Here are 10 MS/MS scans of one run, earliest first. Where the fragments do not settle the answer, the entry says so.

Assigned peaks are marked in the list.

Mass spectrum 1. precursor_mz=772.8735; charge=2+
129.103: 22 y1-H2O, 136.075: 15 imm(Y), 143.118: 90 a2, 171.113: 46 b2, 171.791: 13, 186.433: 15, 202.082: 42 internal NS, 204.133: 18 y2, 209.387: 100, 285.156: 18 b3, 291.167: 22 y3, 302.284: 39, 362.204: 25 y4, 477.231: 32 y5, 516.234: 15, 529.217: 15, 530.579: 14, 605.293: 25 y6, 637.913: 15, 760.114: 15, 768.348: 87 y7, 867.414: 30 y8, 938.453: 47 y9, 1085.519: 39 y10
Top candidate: GINSSFAVYQDASGK as its M+1 isotope (99%)

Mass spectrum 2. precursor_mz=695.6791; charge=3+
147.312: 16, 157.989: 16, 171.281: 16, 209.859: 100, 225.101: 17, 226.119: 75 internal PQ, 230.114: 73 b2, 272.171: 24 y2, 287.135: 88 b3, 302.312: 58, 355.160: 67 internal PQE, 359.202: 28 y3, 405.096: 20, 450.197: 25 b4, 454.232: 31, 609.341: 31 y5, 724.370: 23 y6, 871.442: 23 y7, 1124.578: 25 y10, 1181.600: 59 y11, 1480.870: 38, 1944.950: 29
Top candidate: TQGYPQEVGPGVFDIHSPR as its M+1 isotope (99%)

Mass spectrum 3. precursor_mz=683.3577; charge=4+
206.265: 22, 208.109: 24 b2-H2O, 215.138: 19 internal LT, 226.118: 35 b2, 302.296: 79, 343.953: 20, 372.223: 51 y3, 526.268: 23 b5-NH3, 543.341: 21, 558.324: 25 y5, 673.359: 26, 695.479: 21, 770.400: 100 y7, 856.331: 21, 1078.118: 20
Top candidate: QPFGIYVHPTHLTNSPGLPDVSPQK as its M+1 isotope (60%)

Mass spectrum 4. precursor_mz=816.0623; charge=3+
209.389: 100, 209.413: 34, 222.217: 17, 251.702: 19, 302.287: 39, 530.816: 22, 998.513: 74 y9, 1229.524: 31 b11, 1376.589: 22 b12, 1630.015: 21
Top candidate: ISYHPSSQEAEFAPQGGAWNLR as its M+1 isotope (60%)

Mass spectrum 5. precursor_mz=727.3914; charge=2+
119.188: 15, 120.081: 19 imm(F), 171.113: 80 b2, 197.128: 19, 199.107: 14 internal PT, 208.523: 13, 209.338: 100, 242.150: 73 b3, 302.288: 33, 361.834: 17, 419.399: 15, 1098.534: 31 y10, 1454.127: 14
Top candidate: VAALPTVSAFYEGK as its M+1 isotope (60%)

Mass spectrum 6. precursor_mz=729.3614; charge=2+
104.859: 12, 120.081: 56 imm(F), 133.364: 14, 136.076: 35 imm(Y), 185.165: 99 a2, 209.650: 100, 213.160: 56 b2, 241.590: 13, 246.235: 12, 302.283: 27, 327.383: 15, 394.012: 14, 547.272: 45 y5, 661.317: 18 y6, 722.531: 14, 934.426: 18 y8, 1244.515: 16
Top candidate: IVFYSWNPDTSK as its M+1 isotope (90%)
From protein: Cofilin (G6F51_004813, A0A9P7CD04)

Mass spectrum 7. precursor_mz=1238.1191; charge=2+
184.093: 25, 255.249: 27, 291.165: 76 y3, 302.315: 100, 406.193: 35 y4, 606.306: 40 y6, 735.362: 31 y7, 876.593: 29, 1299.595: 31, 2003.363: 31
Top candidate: LAELIDRDNEELSQIESLDSGK as its M+1 isotope (55%)

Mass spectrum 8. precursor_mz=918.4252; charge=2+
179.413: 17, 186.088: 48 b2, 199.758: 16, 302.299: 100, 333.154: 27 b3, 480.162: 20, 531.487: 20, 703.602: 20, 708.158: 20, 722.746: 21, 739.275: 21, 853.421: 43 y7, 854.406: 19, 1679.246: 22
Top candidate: ANFVAYNSDPFEFGTR as its M+1 isotope (60%)

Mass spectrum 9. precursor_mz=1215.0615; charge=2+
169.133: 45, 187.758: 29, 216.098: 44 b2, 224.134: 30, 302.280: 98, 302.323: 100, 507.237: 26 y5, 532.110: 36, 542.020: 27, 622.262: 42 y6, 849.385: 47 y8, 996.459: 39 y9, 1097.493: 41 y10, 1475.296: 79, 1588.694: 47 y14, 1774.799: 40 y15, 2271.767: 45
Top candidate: NTENPVWN(deam)QTFTFNIDEGSSK (55%); else NTENPVWNQTFTFNIDEGSSK as its M+1 isotope (20%); else NTENPVWNQ(deam)TFTFNIDEGSSK (15%)

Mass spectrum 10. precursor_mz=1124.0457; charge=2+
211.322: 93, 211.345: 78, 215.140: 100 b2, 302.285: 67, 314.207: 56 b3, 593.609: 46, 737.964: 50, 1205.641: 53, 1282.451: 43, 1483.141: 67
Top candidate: TIVWNGPSGVFEFDAFSSGTK as its M+1 isotope (30%)

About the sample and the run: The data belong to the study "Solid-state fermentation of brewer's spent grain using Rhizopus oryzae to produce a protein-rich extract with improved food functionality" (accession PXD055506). Organisms in this study: Hordeum vulgare and Rhizopus arrhizus. Sample conditions: treatment: solid-state fermentation with Rhizopus oryzae; material: brewer's spent grain. Peptides were generated by digestion with trypsin. Fragment spectra were generated by HCD and measured on Q Exactive HF.